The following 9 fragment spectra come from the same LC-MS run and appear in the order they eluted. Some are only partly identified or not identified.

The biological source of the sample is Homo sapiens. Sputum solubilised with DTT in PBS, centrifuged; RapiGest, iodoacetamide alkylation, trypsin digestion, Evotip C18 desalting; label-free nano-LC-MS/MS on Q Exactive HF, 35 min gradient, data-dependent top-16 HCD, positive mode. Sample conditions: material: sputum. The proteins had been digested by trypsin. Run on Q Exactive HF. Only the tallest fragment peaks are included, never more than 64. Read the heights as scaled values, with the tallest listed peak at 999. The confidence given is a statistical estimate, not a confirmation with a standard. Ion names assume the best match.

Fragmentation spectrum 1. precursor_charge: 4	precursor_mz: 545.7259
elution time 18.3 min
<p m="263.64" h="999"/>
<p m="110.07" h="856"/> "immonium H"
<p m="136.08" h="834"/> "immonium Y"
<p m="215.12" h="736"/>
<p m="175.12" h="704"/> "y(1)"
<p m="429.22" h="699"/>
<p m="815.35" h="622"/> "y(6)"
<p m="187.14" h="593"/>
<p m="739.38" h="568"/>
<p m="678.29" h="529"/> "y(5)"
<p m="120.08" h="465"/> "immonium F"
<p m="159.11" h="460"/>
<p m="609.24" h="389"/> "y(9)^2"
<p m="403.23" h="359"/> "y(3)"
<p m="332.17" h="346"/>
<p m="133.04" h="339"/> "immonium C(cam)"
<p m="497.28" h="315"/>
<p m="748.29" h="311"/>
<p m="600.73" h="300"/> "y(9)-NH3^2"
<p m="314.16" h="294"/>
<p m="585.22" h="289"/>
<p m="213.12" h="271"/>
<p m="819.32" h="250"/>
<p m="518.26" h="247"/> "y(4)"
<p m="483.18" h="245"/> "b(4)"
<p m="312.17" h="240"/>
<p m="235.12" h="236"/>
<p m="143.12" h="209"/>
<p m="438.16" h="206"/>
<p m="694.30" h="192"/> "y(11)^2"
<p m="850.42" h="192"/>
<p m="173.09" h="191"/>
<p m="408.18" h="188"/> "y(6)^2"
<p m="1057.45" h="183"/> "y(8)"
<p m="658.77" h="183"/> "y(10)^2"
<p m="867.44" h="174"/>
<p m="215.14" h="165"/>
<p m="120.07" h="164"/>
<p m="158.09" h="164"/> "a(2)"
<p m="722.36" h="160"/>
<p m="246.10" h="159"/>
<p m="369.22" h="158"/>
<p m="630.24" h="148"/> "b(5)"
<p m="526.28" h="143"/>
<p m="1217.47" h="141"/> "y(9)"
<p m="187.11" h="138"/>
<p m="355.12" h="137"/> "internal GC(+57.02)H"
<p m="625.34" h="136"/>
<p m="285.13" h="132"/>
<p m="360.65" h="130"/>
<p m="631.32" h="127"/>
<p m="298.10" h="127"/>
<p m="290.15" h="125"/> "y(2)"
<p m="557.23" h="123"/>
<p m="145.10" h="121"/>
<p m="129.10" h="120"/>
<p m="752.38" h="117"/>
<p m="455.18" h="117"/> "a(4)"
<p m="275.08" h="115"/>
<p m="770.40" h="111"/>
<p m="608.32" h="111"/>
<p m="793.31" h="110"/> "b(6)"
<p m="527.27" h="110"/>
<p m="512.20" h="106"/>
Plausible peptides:
* (+57.02)-AGC(+57.02)HFYAVC(+57.02)NQHC(+57.02)DIDR [tentative]
* AGC(+57.02)H(+57.02)FYAVC(+57.02)NQHC(+57.02)DIDR [speculative]
The doubt is over which residue is modified.
Neutral mass: 2178.874 Da

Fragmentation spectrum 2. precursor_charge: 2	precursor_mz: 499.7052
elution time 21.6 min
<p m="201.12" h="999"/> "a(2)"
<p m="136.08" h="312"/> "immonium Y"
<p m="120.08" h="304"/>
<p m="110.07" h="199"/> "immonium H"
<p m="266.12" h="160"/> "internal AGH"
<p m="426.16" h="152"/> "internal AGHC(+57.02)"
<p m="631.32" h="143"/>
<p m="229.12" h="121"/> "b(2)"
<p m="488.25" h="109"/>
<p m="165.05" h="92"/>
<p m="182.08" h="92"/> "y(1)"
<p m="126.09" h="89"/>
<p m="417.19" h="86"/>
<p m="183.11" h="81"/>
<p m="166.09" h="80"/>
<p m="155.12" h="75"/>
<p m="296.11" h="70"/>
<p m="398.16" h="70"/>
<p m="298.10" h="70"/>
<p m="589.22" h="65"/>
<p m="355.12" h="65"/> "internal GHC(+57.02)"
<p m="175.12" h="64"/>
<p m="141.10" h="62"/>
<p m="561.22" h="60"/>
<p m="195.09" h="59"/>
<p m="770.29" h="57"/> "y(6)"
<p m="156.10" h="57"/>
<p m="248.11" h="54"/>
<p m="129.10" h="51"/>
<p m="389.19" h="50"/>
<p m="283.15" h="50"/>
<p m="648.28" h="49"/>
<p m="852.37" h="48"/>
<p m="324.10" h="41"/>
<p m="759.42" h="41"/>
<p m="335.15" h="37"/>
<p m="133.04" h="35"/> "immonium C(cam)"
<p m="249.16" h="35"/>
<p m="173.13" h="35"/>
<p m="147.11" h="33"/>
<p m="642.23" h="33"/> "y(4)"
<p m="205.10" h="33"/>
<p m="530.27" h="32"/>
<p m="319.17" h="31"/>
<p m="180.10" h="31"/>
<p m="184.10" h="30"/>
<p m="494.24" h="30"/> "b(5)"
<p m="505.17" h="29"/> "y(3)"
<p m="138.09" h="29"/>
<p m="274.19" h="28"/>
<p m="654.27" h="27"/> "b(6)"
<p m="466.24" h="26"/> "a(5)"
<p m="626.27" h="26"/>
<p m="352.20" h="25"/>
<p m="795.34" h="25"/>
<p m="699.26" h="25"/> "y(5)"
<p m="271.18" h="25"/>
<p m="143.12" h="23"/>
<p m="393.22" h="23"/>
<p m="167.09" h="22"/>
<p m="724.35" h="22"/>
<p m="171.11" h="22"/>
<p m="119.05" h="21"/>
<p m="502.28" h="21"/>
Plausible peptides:
* DLAGHC(+57.02)YY [good]
Modified residues: carbamidomethylation on C6
Backbone bonds with an ion: 6 of 7
Neutral mass: 997.396 Da
Peptide ends: one end was not made by the enzyme

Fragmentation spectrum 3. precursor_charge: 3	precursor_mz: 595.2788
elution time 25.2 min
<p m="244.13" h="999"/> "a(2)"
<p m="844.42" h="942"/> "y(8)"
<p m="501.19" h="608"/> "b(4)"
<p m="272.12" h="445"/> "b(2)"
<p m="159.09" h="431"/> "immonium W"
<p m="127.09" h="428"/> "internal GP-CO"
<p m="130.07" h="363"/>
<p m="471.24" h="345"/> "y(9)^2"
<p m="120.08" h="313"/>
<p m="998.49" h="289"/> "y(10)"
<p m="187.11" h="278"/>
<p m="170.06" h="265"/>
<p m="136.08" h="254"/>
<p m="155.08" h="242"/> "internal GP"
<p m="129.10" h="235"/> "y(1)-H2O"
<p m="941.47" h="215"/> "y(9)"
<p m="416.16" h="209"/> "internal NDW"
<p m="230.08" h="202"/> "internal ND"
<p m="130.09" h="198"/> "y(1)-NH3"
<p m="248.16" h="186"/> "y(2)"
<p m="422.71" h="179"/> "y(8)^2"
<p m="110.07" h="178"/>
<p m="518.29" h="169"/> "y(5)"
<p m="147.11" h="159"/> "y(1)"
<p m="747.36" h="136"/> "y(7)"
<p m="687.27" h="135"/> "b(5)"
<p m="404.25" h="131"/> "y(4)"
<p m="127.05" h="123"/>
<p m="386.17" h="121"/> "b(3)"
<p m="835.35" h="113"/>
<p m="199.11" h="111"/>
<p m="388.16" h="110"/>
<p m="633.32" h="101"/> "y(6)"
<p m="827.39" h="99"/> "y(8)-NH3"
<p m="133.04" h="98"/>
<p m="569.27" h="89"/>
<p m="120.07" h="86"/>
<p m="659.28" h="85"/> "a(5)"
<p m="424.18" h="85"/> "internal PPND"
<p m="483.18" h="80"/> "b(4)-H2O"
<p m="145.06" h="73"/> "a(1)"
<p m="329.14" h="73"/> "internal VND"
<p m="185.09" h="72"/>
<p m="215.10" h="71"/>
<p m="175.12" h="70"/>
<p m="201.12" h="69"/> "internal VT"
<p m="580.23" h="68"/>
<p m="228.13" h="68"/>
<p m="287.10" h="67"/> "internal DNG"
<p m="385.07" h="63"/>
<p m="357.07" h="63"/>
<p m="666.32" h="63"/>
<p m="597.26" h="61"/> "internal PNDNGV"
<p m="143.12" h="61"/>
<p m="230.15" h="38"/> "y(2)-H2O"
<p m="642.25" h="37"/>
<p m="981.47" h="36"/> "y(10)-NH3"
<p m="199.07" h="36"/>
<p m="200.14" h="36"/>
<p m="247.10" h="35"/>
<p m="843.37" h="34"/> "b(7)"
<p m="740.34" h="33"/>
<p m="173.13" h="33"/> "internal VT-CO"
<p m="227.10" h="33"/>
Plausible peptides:
* (+57.02)-DVNDWVGPPNDNGVTK [fair]
Neutral mass: 1782.815 Da

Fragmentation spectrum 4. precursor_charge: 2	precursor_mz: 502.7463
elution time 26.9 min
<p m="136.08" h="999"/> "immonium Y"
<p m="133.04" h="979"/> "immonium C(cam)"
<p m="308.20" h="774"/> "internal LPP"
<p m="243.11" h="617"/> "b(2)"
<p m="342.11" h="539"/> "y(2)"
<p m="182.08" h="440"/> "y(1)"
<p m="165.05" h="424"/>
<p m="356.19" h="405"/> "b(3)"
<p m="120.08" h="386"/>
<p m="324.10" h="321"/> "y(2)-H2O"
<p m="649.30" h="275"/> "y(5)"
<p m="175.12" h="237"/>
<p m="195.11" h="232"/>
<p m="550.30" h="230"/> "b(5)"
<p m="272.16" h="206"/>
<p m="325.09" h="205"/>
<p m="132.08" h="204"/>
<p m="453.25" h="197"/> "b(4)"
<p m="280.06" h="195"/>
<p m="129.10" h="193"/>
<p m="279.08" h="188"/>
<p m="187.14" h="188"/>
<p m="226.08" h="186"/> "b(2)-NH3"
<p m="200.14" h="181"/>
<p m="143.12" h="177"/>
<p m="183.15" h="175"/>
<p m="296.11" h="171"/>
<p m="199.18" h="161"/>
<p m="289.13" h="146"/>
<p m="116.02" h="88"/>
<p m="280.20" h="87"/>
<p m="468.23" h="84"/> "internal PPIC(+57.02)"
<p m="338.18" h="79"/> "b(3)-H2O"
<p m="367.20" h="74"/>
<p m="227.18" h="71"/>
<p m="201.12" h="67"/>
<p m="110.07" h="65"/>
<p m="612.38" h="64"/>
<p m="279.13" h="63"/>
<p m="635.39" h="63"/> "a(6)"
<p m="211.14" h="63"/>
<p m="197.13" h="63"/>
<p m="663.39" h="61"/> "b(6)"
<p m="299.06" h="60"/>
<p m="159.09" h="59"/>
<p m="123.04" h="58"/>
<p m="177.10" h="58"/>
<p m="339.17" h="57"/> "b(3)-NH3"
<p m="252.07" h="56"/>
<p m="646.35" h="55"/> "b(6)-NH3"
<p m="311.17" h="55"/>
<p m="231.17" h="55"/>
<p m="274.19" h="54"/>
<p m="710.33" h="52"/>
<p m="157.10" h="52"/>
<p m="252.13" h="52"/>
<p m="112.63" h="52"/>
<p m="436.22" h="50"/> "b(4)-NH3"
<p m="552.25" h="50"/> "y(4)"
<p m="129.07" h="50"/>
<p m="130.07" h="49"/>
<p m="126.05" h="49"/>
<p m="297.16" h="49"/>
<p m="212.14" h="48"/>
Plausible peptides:
* NQLPPIC(+57.02)Y [firm]
Modified residues: carbamidomethylation on C7
Backbone bonds with an ion: 6 of 7
Neutral mass: 1003.478 Da
Peptide ends: one end was not made by the enzyme

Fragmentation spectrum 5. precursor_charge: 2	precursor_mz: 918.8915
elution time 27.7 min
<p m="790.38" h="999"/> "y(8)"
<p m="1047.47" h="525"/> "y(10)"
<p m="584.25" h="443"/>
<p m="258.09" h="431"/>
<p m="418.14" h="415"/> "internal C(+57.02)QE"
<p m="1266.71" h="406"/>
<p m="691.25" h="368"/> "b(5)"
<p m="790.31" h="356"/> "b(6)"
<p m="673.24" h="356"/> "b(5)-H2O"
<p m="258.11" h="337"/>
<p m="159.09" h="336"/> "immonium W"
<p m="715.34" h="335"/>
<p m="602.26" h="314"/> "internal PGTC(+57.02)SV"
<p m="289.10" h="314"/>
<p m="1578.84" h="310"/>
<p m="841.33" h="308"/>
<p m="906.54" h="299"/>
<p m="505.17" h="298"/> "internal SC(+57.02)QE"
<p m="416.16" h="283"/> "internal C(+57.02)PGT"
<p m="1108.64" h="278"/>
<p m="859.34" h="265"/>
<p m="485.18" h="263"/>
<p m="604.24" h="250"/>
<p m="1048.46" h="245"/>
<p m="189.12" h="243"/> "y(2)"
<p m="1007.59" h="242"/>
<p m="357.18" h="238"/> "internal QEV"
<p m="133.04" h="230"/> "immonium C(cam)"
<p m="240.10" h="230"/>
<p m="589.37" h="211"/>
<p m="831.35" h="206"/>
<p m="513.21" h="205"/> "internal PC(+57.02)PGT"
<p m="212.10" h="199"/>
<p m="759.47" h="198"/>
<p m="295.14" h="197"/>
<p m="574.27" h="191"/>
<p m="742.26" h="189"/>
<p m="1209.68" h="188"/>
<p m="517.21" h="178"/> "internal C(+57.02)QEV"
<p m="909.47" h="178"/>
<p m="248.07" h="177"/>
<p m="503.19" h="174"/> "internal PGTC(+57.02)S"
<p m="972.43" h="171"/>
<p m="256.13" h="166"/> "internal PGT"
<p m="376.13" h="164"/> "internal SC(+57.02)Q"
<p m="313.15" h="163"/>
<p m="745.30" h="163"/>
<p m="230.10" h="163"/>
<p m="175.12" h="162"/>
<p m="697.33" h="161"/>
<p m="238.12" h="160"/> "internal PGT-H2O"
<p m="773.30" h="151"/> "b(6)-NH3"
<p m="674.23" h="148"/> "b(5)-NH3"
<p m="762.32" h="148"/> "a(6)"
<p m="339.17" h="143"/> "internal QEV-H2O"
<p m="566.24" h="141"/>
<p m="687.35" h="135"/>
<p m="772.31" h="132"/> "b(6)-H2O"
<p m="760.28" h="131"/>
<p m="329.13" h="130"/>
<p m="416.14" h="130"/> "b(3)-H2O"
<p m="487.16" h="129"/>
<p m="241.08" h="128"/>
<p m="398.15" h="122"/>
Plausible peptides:
* WSC(+57.02)QEVPC(+57.02)PGTC(+57.02)SVLG [fair]
Neutral mass: 1835.768 Da

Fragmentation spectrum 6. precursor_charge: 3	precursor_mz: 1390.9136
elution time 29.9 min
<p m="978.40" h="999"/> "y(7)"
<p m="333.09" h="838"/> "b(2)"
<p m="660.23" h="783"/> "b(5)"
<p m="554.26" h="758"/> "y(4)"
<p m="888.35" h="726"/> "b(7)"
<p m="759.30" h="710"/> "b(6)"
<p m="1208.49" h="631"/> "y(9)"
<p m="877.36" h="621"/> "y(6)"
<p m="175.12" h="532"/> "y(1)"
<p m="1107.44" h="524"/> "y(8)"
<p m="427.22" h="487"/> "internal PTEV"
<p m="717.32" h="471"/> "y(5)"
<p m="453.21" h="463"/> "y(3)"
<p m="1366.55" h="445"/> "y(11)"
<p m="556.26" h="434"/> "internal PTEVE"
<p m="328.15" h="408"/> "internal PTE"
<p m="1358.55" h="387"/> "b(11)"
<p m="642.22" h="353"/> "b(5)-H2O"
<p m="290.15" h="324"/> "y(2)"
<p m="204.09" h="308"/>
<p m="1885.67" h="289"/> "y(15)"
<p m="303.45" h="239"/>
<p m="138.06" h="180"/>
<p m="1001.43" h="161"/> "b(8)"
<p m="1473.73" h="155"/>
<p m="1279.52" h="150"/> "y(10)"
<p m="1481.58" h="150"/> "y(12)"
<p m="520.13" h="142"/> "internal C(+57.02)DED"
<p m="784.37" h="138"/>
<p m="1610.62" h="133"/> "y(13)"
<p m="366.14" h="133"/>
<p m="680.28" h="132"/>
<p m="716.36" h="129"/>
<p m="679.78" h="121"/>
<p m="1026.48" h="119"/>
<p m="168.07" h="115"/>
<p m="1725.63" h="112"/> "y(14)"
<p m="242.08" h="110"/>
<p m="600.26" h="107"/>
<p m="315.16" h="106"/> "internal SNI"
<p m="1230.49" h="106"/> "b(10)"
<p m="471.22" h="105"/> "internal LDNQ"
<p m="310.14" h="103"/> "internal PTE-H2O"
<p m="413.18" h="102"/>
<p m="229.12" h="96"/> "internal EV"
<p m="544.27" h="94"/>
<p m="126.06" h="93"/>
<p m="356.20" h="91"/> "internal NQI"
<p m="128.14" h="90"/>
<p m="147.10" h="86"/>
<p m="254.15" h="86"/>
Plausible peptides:
* (+57.02)-C(+57.02)DPTEVELDNQIVTATQSNIC(+57.02)DEDSATETC(+57.02)YTYDR [fair]
Neutral mass: 4169.719 Da

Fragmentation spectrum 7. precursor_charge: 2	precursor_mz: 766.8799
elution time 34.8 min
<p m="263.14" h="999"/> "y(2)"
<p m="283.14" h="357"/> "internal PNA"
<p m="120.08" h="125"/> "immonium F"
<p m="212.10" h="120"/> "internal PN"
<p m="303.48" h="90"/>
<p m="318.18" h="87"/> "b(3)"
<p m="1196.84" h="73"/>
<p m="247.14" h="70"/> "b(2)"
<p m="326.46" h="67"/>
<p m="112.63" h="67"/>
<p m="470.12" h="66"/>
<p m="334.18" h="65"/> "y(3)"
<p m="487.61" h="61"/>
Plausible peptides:
* FVAVGDWGGVPNAPF [good]
Modified residues: none
Backbone bonds with an ion: 4 of 14
Neutral mass: 1531.745 Da
Peptide ends: one end was not made by the enzyme

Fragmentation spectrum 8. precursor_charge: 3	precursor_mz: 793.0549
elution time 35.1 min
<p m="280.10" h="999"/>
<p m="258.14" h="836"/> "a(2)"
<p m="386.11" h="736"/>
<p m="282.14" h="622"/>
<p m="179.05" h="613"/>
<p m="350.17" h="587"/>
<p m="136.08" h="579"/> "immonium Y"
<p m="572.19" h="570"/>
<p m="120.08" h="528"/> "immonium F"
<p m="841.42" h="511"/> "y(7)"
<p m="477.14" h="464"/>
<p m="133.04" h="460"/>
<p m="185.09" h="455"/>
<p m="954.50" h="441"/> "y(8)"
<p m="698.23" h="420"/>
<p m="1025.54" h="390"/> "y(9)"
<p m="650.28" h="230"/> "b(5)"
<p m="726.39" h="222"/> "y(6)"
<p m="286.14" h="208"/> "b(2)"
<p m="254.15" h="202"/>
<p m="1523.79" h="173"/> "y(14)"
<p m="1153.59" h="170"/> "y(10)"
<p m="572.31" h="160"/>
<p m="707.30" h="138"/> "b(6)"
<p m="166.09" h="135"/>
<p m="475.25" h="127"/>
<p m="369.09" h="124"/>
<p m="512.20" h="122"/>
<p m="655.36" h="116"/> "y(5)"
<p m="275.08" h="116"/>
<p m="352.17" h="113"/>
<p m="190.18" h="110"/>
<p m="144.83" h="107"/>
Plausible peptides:
* (+57.02)-DISNYGFPSSVQAIDAAVFYR [tentative]
* D(+57.02)ISNYGFPSSVQAIDAAVFYR [speculative]
The doubt is over which residue is modified.
Neutral mass: 2376.143 Da

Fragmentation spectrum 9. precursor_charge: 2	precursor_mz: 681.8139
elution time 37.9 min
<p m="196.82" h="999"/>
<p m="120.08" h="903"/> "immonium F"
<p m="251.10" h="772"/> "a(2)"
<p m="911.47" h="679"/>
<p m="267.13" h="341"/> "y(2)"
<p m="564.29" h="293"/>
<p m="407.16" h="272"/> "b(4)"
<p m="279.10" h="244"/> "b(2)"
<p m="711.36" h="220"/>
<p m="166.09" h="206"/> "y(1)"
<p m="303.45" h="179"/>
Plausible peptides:
* DYAGVFSDAGLTF [good]
Modified residues: none
Backbone bonds with an ion: 4 of 12
Neutral mass: 1361.613 Da
Peptide ends: one end was not made by the enzyme